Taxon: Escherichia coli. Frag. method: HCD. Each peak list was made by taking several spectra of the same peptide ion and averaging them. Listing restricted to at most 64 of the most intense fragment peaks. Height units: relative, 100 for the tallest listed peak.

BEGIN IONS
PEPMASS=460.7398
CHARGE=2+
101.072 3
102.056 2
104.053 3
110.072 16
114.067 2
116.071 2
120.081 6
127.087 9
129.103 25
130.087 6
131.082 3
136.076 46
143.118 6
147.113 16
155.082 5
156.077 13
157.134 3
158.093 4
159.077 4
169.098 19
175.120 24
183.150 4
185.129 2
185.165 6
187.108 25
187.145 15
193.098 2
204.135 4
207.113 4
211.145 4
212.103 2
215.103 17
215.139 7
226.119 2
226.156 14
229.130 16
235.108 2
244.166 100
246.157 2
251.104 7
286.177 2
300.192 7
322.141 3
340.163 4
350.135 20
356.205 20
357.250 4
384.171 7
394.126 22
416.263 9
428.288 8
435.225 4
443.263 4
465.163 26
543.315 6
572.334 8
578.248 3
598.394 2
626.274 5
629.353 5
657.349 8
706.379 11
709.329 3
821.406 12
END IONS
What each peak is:
129.103 → y1-H2O
130.087 → y1-NH3
136.076 → imm. Y
147.113 → y1
187.108 → a2
215.103 → b2
226.156 → y2-H2O
244.166 → y2
350.135 → YDA internal
357.250 → y3
394.126 → DYD internal
428.288 → y4
465.163 → DYDA internal
543.315 → y5
706.379 → y6
821.406 → y7
Best candidate: VDYDAIPK (firm)
Modifications: none | Chemical formula: C42H65N9O14 | Backbone bonds with an ion: 7 of 7 | Order taken from the database: none